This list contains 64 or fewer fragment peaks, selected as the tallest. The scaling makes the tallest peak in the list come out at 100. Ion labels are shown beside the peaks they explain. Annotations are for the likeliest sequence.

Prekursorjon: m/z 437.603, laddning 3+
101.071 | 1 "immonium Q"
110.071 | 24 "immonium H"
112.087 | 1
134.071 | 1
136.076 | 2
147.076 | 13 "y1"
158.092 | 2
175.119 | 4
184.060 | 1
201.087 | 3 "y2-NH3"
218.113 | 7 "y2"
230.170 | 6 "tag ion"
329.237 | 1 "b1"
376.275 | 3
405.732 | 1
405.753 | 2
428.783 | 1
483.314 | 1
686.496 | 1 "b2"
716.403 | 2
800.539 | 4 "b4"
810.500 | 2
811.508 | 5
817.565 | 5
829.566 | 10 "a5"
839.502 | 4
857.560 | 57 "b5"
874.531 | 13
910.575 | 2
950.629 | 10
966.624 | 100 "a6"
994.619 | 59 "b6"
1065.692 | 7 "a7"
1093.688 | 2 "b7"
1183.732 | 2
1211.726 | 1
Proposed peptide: [TMT6plex]-VK[TMT6plex]GGGHVAQ [99%]
Mods: a TMT 6/10/11-plex tag on the N-terminus and a TMT 6/10/11-plex tag on K2
Molecular formula: C52[13C]8H101N15[15N]2O15
Matched intensity: 82%
Backbone bonds with an ion: 7 of 8
Specificity: one end was not made by the enzyme

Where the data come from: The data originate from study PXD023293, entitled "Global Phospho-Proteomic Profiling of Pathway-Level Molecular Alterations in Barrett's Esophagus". The sample was taken from Homo sapiens. Experimental condition: material: esophageal biopsy; multiplexed: Barrett's esophagus, paired adjacent normal and non-Barrett's control biopsies. For digestion, trypsin was used. Measured on Q Exactive HF-X. Fragment peaks have been charge-reduced to 1+ wherever their charge could be determined.